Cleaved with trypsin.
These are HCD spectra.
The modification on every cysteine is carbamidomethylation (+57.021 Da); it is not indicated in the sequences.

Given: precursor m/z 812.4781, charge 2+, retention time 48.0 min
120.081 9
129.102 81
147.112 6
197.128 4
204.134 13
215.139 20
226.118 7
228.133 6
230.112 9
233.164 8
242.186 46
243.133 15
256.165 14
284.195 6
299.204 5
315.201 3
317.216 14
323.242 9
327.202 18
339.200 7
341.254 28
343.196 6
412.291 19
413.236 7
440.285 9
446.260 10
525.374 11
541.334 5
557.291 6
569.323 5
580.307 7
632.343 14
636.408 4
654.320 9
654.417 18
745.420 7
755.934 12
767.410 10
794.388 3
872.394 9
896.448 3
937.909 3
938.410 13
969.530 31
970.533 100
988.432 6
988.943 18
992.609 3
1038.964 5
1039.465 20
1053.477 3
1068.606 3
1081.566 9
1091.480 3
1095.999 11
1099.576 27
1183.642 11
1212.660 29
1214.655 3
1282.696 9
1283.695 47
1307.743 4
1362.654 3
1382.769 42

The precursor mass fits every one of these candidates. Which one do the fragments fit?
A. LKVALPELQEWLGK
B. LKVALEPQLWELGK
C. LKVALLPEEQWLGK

Answer: B
Ion matches (b and y): 15 for A, 19 for B and 13 for C.

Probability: 99%
Explained peaks: y1 147.11, y2 204.13, y3 317.22, y4 446.26, y5 632.34, y6 745.42, y8 970.53, y9 1099.58, y10 1212.66, y11 1283.70, y12 1382.77, y13++ 755.93, b2 242.19, b3 341.25, b4 412.29, b5 525.37, b6 654.42, b9 992.61, b11 1307.74, y1-H2O 129.10, y3-H2O 299.20, y9-H2O 1081.57, b3-H2O 323.24, b6-H2O 636.41, internal LE-CO 215.14, internal PQ 226.12, internal LE 243.13, internal VAL 284.20, internal PQL 339.20, internal VALE 413.24, internal PQLWE 654.32, internal PQLWEL 767.41